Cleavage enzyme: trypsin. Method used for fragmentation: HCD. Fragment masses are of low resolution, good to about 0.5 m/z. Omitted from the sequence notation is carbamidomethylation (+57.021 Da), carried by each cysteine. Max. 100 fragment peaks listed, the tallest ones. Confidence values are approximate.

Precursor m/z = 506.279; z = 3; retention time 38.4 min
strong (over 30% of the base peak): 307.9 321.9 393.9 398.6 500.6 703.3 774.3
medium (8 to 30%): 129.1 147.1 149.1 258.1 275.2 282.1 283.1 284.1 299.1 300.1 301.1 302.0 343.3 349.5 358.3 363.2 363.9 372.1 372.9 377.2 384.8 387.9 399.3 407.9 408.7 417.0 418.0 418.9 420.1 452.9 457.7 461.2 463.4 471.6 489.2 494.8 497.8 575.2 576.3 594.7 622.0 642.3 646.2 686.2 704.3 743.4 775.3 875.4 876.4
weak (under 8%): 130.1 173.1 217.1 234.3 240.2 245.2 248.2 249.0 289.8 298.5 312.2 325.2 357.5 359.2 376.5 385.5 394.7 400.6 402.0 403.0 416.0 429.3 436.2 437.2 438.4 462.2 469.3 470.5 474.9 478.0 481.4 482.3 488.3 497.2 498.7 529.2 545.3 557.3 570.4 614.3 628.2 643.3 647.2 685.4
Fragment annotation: 147.1 [y1], 275.2 [y2], 461.2 [y4], 575.2 [y5], 646.2 [y6], 703.3 [y7], 774.3 [y8], 387.9 [y8²⁺], 875.4 [y9], 438.4 [y9²⁺], 248.2 [b4²⁺], 642.3 [b5], 321.9 [b5²⁺], 743.4 [b6], 407.9 [b7²⁺], 622.0 [b12²⁺], 258.1 [y2-NH3], 372.1 [b6²⁺ or b11³⁺], 686.2 [y7-NH3 or b13²⁺], 500.6 [precursor-H2O³⁺], 576.3 [y5 13C], 643.3 [b5 13C], 647.2 [y6 13C], 704.3 [y7 13C], 775.3 [y8 13C], 876.4 [y9 13C]
Shortlist: {"RKLPFTAGANGEQK": "99%"}
Modifications: none
Calculated monoisotopic mass: 1515.8158 Da
Intensity explained: 43%
Backbone bonds with an ion: 9 of 13
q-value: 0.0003